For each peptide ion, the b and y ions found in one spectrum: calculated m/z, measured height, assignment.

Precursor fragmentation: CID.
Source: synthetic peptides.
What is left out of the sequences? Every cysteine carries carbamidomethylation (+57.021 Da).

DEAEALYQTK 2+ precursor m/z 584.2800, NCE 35
245.077:33.3 b2
248.160:10.4 y2
316.114:18.8 b3
326.687:2.1 y5^2+
376.219:22.9 y3
426.727:6.2 y7^2+
445.157:31.2 b4
462.245:4.2 y8^2+
516.194:35.4 b5
526.767:4.2 y9^2+
539.282:100.0 y4
629.278:64.6 b6
652.366:45.8 y5
723.404:66.7 y6
792.341:27.1 b7
852.446:43.8 y7
920.400:16.7 b8
923.483:58.3 y8
1021.447:16.7 b9

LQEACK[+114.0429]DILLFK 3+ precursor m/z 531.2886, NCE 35
242.150:32.0 b2
294.181:20.0 y2
371.193:9.0 b3
407.265:24.0 y3
422.703:4.0 b6^2+
442.230:8.0 b4
480.216:16.0 b7^2+
495.803:24.0 y7^2+
520.349:59.0 y4
536.758:2.0 b8^2+
575.818:22.0 y8^2+
593.300:8.0 b9^2+
602.260:10.0 b5
611.337:40.0 y9^2+
633.433:19.0 y5
649.842:3.0 b10^2+
675.858:100.0 y10^2+
723.376:4.0 b11^2+
739.887:27.0 y11^2+
748.460:28.0 y6
844.398:2.0 b6
959.425:3.0 b7
990.598:2.0 y7
1072.509:1.0 b8

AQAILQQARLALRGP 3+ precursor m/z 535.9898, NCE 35
200.103:5.0 b2
271.140:5.0 b3
384.224:2.0 b4
491.301:2.0 y9^2+
555.331:5.0 y10^2+
611.873:14.0 y11^2+
668.415:14.0 y12^2+
703.933:100.0 y13^2+

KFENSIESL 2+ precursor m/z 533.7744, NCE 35
219.134:56.2 y2
260.132:2.5 b4^2+
276.171:2.5 b2
303.648:7.5 b5^2+
348.177:32.5 y3
360.190:3.8 b6^2+
405.213:13.7 b3
424.711:7.5 b7^2+
461.261:26.2 y4
468.227:100.0 b8^2+
519.256:18.8 b4
548.293:7.5 y5
606.288:11.2 b5
662.336:11.2 y6
719.372:52.5 b6
791.378:8.8 y7
848.415:95.0 b7
935.447:45.0 b8
938.447:1.2 y8

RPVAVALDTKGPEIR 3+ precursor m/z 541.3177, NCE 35
175.119:2.0 y1
212.637:2.0 b4^2+
288.203:38.0 y2
297.690:2.0 b6^2+
350.211:6.0 y6^2+
353.230:1.0 b3
354.232:2.0 b7^2+
400.735:51.0 y7^2+
411.745:4.0 b8^2+
417.246:1.0 y3
424.267:3.0 b4
458.248:5.0 y8^2+
462.269:4.0 b9^2+
514.298:19.0 y4
523.335:11.0 b5
526.317:4.0 b10^2+
554.827:6.0 b11^2+
571.320:100.0 y5
594.372:16.0 b6
667.875:21.0 b13^2+
699.415:10.0 y6
707.456:17.0 b7
724.417:6.0 b14^2+
733.422:13.0 y14^2+
800.462:4.0 y7
822.483:65.0 b8
915.489:4.0 y8
923.531:20.0 b9
1051.626:2.0 b10

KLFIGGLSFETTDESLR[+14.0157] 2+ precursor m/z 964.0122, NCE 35
302.219:1.0 y2
389.251:13.0 y3
502.339:17.0 b4
518.293:40.0 y4
556.267:2.0 y9^2+
559.360:7.0 b5
599.783:2.0 y10^2+
616.382:8.0 b6
633.320:8.0 y5
656.325:1.0 y11^2+
684.836:2.0 y12^2+
705.369:1.0 b13^2+
713.346:3.0 y13^2+
729.466:34.0 b7
734.368:14.0 y6
769.888:2.0 y14^2+
769.891:3.0 b14^2+
816.498:18.0 b8
835.416:34.0 y7
843.423:6.0 y15^2+
869.949:2.0 b16^2+
899.965:12.0 y16^2+
1092.609:13.0 b10
1111.527:48.0 y9
1193.656:6.0 b11
1198.559:100.0 y10
1294.704:4.0 b12
1311.643:19.0 y11
1368.664:42.0 y12
1409.731:28.0 b13
1425.686:98.0 y13
1538.770:36.0 y14
1625.806:2.0 b15
1685.838:14.0 y15
1738.890:6.0 b16
1798.922:4.0 y16